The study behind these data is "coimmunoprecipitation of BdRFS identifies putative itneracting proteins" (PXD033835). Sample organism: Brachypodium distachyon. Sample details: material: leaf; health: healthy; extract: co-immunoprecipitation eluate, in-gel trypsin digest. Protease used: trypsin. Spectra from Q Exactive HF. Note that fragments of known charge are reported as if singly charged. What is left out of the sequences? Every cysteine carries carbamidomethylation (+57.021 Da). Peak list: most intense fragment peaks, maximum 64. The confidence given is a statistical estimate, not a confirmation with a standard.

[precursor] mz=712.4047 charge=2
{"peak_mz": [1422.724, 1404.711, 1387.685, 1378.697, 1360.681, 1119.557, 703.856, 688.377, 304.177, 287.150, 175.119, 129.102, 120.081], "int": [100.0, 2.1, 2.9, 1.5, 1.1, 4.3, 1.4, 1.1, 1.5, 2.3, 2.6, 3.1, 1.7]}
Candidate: KQQFVNLQYKK
Reliability: tentative, 60%
Observed mass: 1422.795 Da
Fragment annotation:
120.08 → imm. F
129.10 → y(1)-H2O